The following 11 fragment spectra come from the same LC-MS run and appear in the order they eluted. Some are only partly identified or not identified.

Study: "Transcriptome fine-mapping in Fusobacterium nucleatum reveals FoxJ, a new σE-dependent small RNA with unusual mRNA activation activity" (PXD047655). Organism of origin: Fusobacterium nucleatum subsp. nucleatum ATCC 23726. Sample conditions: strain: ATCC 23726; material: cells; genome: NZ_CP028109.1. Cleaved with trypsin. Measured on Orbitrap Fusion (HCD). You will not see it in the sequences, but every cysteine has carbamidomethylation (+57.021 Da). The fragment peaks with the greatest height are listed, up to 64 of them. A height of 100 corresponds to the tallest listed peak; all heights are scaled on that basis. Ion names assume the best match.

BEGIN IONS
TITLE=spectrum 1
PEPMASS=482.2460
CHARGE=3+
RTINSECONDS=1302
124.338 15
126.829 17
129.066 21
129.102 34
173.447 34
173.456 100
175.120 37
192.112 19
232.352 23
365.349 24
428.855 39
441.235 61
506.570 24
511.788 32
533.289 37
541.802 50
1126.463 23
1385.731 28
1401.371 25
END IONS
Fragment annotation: nothing assigned
Hits: no peptide assigned

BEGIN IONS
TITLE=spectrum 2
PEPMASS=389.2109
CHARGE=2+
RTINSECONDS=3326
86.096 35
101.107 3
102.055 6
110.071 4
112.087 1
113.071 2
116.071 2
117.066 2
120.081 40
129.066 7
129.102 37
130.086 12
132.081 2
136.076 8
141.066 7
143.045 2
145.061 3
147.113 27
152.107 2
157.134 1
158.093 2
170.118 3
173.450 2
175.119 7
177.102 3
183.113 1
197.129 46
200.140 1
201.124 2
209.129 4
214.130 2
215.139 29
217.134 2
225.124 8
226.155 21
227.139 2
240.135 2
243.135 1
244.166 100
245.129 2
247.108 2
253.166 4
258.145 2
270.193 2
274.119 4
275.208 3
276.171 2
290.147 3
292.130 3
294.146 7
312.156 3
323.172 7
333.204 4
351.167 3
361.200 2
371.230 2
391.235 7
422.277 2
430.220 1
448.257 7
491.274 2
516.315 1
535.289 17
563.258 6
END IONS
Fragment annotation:
| m/z | ion |
|---|---|
| 147.11 | y1+ |
| 244.17 | y2+ |
| 391.24 | y3+ |
| 448.26 | y4+ |
| 535.29 | y5+ |
| 243.14 | b2+ |
| 129.10 | y1-H2O+ |
| 130.09 | y1-NH3+ |
| 226.16 | y2-H2O+ |
| 227.14 | y2-NH3+ |
| 225.12 | b2-H2O+ |
| 312.16 | b3-H2O+ |
| 102.06 | a1+ |
| 215.14 | a2+ |
| 117.07 | internal SG-CO |
| 145.06 | internal SG |
| 183.11 | internal LS-H2O |
| 201.12 | internal LS |
| 217.13 | internal FP-CO |
| 240.14 | internal LSG-H2O |
| 245.13 | internal FP |
| 258.15 | internal LSG |
| 274.12 | internal SGF-H2O |
| 292.13 | internal SGF |
| 86.10 | immonium L/I |
| 101.11 | immonium K |
| 120.08 | immonium F |
Hits:
  ELSGFPK | 85%

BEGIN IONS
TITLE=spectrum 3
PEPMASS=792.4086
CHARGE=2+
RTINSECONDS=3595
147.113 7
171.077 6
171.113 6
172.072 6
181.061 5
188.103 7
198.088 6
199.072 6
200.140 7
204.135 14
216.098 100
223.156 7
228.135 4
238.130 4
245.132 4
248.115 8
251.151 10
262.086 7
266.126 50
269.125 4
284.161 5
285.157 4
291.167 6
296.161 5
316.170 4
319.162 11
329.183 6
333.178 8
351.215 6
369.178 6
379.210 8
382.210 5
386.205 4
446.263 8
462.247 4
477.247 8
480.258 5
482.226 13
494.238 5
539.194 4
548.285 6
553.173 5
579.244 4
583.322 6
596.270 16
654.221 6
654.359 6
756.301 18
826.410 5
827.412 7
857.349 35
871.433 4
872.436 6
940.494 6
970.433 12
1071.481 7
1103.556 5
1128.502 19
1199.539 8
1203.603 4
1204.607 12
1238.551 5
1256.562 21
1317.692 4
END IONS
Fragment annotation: nothing assigned
Hits: unassigned
Several fragments fit a peptide of similar m/z: TNIGAGTITCNYDGK [z=2] - y1+ 147.11, y2+ 204.14, b2+ 216.10, y3+ 319.16, b3+ 329.18, b4+ 386.21, y4+ 482.23, y5+ 596.27, y6+ 756.30, y7+ 857.35, y8+ 970.43, y9+ 1071.48, y10+ 1128.50, y11+ 1199.54, y12+ 1256.56

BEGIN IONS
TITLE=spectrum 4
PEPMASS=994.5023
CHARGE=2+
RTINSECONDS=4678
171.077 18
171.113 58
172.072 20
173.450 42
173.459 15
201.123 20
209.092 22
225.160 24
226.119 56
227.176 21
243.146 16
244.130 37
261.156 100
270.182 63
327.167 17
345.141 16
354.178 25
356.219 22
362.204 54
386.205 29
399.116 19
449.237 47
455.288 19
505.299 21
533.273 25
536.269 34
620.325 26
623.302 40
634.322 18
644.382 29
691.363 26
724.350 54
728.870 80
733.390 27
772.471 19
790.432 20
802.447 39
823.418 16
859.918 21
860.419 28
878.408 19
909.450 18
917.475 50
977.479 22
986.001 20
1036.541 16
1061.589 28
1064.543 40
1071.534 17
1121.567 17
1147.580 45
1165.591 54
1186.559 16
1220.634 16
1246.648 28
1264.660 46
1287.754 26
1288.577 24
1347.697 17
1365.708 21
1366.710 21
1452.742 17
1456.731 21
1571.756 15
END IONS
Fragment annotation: nothing assigned
Hits: no reliable match

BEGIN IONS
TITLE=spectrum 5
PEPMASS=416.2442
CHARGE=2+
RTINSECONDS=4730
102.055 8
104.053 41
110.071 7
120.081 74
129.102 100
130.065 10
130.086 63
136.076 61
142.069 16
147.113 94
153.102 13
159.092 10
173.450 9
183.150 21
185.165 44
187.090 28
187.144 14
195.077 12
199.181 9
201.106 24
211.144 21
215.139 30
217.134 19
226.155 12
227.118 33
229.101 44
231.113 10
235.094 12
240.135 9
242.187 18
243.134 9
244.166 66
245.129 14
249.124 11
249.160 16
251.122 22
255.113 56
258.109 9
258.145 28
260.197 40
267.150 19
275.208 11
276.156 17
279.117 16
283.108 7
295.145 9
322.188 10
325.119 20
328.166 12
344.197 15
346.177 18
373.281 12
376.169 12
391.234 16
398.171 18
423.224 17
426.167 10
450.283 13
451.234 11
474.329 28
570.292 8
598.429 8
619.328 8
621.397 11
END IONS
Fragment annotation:
| m/z | ion |
|---|---|
| 147.11 | y1+ |
| 260.20 | y2+ |
| 373.28 | y3+ |
| 474.33 | y4+ |
| 243.13 | b2+ |
| 129.10 | y1-H2O+ |
| 130.09 | y1-NH3+ |
| 242.19 | y2-H2O+ |
| 102.06 | a1+ |
| 215.14 | a2+ |
Hits:
  ELDTLLK | 75%

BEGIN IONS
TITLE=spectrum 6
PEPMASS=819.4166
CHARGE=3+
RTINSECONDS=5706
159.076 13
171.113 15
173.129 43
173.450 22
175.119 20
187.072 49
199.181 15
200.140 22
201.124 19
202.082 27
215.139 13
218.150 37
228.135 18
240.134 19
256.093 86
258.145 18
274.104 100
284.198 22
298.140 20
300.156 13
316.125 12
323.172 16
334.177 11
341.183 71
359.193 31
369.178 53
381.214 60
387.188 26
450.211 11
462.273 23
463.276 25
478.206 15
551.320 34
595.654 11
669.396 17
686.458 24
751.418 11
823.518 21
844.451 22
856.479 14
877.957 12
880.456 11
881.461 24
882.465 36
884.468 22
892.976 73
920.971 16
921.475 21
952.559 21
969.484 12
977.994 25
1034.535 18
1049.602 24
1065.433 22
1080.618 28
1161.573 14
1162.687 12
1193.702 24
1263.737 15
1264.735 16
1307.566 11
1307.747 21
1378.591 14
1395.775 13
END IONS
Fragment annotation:
| m/z | ion |
|---|---|
| 218.15 | y2+ |
| 381.21 | y3+ |
| 551.32 | y5+ |
| 187.07 | b2+ |
| 274.10 | b3+ |
| 387.19 | b4+ |
| 200.14 | y2-H2O+ |
| 201.12 | y2-NH3+ |
| 256.09 | b3-H2O+ |
| 369.18 | b4-H2O+ |
| 159.08 | a2+ |
| 359.19 | a4+ |
| 228.14 | internal AVG |
| 300.16 | internal EAV |
| 316.13 | internal NSN |
| 334.18 | internal GIY |
Hits:
  ADSIINSNMNM[Oxidation]TLGKEAVGIYAK | 50%
  ADSIINSNM[Oxidation]NMTLGKEAVGIYAK | 30%

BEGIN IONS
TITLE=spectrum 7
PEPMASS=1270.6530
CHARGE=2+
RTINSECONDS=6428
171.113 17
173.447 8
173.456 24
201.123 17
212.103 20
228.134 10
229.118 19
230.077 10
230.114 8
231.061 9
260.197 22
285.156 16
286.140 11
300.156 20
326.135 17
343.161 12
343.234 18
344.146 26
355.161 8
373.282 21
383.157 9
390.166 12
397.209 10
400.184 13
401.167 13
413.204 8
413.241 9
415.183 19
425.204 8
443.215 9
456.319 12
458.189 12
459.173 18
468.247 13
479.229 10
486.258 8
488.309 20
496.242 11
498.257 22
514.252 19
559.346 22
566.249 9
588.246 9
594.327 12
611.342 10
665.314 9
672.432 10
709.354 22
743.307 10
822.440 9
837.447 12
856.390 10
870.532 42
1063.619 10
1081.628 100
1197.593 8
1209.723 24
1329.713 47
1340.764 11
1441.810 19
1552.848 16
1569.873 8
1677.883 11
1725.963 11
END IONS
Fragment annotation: nothing assigned
Hits: no confident match

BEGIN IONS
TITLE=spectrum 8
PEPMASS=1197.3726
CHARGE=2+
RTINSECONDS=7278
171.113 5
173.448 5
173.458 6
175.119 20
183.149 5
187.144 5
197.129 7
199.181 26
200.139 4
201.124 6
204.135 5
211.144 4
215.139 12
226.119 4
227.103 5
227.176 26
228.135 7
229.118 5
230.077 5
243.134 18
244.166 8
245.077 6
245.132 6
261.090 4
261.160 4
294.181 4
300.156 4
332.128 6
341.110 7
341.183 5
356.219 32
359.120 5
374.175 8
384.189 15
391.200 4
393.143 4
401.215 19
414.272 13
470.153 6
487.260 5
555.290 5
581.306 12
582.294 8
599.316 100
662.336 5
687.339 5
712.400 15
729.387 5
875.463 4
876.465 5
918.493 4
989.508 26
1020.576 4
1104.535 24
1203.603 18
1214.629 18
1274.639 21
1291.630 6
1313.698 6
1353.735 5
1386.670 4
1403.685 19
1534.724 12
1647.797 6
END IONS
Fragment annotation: nothing assigned
Hits: not identified

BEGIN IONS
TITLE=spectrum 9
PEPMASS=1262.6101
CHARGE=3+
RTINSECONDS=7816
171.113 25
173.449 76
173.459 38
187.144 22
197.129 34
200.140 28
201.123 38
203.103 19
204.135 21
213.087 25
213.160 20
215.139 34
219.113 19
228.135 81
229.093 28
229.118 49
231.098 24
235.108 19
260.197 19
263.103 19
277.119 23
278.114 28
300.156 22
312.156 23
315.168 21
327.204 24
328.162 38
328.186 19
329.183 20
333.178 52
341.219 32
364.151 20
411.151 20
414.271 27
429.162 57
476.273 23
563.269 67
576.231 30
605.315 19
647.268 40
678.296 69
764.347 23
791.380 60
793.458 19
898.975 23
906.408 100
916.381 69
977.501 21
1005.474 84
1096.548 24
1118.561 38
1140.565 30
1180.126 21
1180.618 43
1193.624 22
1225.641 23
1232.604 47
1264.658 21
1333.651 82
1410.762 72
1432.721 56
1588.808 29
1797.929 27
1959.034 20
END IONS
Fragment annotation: nothing assigned
Hits: not identified

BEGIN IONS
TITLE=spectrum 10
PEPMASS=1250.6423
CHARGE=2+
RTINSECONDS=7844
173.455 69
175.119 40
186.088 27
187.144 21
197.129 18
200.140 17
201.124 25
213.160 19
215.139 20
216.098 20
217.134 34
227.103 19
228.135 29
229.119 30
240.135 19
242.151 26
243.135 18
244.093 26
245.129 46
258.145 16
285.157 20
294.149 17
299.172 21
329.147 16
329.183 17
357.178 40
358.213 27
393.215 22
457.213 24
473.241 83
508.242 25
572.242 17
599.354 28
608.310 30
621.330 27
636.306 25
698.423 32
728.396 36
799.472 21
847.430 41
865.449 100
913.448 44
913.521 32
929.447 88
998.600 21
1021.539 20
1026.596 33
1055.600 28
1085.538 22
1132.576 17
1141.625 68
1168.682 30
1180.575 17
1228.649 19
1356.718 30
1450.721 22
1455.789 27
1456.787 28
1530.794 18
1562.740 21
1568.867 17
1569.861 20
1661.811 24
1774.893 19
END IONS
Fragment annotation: nothing assigned
Hits: unidentified

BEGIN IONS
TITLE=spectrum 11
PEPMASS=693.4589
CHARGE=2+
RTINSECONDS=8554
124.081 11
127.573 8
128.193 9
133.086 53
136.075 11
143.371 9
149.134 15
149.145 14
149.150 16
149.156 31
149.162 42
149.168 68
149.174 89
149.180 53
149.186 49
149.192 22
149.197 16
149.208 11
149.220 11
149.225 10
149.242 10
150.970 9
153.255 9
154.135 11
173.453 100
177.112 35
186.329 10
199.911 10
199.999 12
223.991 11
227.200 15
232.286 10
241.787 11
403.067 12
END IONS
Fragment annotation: nothing assigned
Hits: unidentified